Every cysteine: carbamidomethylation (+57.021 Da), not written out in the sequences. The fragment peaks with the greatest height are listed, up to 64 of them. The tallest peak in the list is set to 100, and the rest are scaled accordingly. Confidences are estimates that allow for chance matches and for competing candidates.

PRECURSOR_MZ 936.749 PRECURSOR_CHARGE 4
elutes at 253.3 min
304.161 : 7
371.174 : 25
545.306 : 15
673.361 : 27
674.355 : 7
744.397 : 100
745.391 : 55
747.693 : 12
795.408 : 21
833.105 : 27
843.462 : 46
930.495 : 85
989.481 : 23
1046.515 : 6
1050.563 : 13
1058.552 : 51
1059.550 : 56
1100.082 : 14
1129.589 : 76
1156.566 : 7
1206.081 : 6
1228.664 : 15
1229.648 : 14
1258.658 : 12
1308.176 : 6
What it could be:
1) QM(ox)GVPVHINIEEIRKPELDGMLVAQSVAQQLER, about even, 45%
2) QMGVPVHINIEEIRKPELDGM(ox)LVAQSVAQQLER, about even, 40%
Too few site-determining ions to place the modification firmly.
Source protein: Small ribosomal subunit protein uS3 (rpsC, A0A2Z4RK10) | Location: 94-126
Peak labels, assuming the first:
| m/z | ion |
|---|---|
| 304.161 | y2 |
| 545.306 | y4 |
| 673.361 | y5 |
| 744.397 | y6 |
| 843.462 | y7 |
| 930.495 | y8 |
| 1058.552 | y9 |
| 1129.589 | y10 |
| 1228.664 | y11 |
| 1050.563 | b18^2+ |
| 1258.658 | b22^2+ |
| 1308.176 | b23^2+ |
| 1059.550 | y9 isotope |

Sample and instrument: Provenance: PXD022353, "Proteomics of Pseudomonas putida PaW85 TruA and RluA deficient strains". The sample originates from Pseudomonas putida KT2440. Recorded for this sample: strain: PaW85 (KT2440 isogenic); material: whole cells; genotype: wild type; medium: M9 glucose + casamino acids; time: mid-log phase. Protein digestion was performed with trypsin. Instrument: LTQ Orbitrap XL.